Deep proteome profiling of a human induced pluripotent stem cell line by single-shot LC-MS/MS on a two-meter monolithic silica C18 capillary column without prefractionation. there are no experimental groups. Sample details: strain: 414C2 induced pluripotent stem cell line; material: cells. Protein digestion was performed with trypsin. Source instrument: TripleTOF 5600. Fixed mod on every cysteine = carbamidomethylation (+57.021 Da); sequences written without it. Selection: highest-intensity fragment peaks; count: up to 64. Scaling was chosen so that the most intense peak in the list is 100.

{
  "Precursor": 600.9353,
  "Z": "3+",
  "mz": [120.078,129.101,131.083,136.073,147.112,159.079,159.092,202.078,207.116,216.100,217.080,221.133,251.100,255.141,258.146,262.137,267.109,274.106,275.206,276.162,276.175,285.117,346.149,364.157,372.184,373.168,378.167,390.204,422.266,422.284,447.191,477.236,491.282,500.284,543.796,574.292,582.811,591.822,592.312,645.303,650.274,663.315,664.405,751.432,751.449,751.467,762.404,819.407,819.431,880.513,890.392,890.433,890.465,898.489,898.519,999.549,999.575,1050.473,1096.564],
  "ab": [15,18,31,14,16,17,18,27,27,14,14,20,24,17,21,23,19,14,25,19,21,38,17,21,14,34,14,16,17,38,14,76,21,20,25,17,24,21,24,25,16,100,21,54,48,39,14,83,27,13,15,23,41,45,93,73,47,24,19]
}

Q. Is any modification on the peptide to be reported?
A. None.

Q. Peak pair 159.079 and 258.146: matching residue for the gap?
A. Measured gap 99.067 versus residue mass 99.068: a match to valine (V).

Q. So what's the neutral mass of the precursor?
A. First m/z − 1.00728, then × 3: 1799.784 Da.

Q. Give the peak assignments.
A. {"y1 +K": 147.112, "y2 +D": 262.137, "y3 +Q": 390.204, "y4 +S": 477.236, "y5 +W": 663.315, "y7 +GV": 819.407, "y8 +A": 890.433, "y9 +C": 1050.473, "b2 +SA": 159.079, "b3 +V": 258.146, "b4 +D": 373.168, "b6 +YN": 650.274, "y1-18": 129.101, "y3-18": 372.184, "y5-18": 645.303, "a2": 131.083, "int VDY": 378.167, "imm. Y": 136.073, "imm. W": 159.092}

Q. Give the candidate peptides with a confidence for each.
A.
* SAVDYNTCAGVWSQDK - confident, 99%

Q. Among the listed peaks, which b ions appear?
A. b2, b3, b4 and b6.